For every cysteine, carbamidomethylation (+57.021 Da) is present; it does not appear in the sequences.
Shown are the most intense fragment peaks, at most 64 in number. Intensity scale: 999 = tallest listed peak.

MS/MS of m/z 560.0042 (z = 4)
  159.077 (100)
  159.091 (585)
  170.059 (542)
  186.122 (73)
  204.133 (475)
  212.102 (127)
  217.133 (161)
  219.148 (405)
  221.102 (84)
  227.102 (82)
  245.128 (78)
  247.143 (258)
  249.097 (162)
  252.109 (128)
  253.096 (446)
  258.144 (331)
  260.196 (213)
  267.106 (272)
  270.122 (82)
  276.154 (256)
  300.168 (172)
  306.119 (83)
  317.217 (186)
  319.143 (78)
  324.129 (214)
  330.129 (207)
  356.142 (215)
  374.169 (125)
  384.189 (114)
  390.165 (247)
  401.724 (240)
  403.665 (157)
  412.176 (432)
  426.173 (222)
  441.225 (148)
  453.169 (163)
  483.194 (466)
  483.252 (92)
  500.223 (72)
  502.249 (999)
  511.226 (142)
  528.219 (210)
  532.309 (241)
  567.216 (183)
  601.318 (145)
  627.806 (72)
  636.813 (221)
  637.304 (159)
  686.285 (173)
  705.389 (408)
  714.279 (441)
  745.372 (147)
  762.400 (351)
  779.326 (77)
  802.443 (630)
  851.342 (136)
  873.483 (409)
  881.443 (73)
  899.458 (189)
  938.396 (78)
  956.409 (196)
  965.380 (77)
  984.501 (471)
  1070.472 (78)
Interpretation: GEHENFHNPFEHTETNIGK (secure)
Modified residues: none; Molecular formula: C97H137N29O33; Monoisotopic mass: 2235.9934 Da; Precursor error: -2.5 ppm; Bonds covered: 11 of 18; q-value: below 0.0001; Protein match: SLC7A8 (MEDL_2940, A0A8S3PUT1); Organism: Mytilus edulis; Observed mass: 2235.988 Da; Order not shown by the fragments: G1-H3, P9-E11, T13-E14, T15-N16, G18-K19
Peak annotations: 204.13 is y2 | 483.19 is b8(2+) | 714.28 is b6 | 762.40 is y7 | 258.14 is y5-NH3(2+) | 532.31 is y5 | 426.17 is b7(2+) | 636.81 is y11(2+) | 324.13 is b3 | 528.22 is internal-HENF | 899.46 is y8 | 317.22 is y3 | 567.22 is b5 | 686.29 is a6 | 453.17 is b4 | 441.23 is y8-H2O(2+) | 745.37 is y7-NH3 | 511.23 is internal-PFEH | 851.34 is b7 | 374.17 is internal-PFE | 159.08 is a2 | 306.12 is b3-H2O | 965.38 is b8 | 881.44 is y8-H2O | 186.12 is y2-H2O | 627.81 is y11-H2O(2+)

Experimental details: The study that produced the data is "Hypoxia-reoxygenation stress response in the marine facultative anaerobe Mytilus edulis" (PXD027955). Sample origin: Mytilus edulis. Sample conditions: material: digestive gland mitochondria; extract: phosphoprotein enrichment; treatment: hypoxia-reoxygenation (10 min anoxia, 15 min reoxygenation). Digestion protease: trypsin. The data come from Q Exactive.